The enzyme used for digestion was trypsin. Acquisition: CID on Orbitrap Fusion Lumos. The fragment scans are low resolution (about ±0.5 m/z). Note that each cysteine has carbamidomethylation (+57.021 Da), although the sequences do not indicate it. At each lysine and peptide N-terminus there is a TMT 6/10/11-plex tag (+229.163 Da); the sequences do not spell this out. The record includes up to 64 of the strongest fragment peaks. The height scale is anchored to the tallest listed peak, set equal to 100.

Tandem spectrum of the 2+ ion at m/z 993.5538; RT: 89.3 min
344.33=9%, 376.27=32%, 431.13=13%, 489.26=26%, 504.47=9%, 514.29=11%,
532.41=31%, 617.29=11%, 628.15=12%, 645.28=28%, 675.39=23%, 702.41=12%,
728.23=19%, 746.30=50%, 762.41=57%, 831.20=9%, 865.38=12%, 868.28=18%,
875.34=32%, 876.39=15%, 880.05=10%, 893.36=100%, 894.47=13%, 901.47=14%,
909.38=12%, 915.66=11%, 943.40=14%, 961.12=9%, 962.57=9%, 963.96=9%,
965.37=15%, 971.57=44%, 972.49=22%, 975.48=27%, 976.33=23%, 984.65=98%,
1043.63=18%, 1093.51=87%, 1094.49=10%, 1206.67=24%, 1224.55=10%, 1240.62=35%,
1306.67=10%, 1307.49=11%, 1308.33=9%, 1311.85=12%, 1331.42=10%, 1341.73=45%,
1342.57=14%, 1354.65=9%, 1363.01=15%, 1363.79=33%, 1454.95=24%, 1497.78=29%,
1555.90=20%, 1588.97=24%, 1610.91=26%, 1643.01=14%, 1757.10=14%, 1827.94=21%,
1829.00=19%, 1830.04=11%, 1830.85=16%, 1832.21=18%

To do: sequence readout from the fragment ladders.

The neutral mass calculated from the precursor m/z 993.5538 and charge 2+ is 1985.093 Da.

y ions, from the C-terminus, starting at water plus a proton (19.018):
y1 376.27: +357.25 = K(+229.16)
y2 489.26: +112.99 = L/I
y? 675.39: +186.13 = a gap that could be W, or A + D, or E + G, or S + V
y? 762.41: +87.02 = S
y? 1093.51: +331.10 = residues left unassigned
y? 1240.62: +147.11 = F
y? 1341.73: +101.11 = T
y? 1454.95: +113.22 = L/I
y? 1555.90: +100.95 = T
y? 1643.01: +87.11 = S
How far from the last y ion to MH+? 343.09 = N with the terminal +229.16

Stepping through the b ions from the N-terminus, beginning from a proton (1.007):
b1 344.33: +343.32 = N with the terminal +229.16
b2 431.13: +86.80 = S
b3 532.41: +101.28 = T
b4 645.28: +112.87 = L/I
b5 746.30: +101.02 = T
b? 1224.55: +478.25 = residues left unassigned
b? 1311.85: +87.30 = S
b? 1497.78: +185.93 = a gap that could be W, or A + D, or E + G, or S + V
b? 1610.91: +113.13 = L/I
Delta (MH+ - H2O - last b): 357.18 = K(+229.16)

Together the steps give NSTLTF[331.10]S[185.93]LK, with each open stretch written as its mass. Read L as L or I.

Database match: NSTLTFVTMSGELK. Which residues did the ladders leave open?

The gap of 331.10 is VTM, calculated 331.157.
The gap of 185.93 is GE, calculated 186.064.
Total: 1985.091 Da calculated, 1985.093 Da from the precursor.

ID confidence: 99%
Fragment matches:
y(6) or b(6): 893.36
precursor-H2O²⁺: 984.65
y(8): 1093.51
y(5): 762.41
b(5): 746.30
y(10): 1341.73
y(9): 1240.62
y(1): 376.27
b(6)-H2O: 875.34
b(3): 532.41
b(12): 1497.78
b(4): 645.28
b(7)-NH3: 975.48
y(2): 489.26
b(13): 1610.91
y(11): 1454.95
b(9)-H2O: 1206.67
y(4): 675.39
y(12): 1555.90
b(5)-H2O or y(11)²⁺: 728.23
y(10) isotope: 1342.57
y(13): 1643.01
b(2): 431.13
b(10): 1311.85
a(6): 865.38
b(4)-NH3: 628.15
b(3)-H2O: 514.29
a(4): 617.29
b(9): 1224.55
y(8) isotope: 1094.49
b(1): 344.33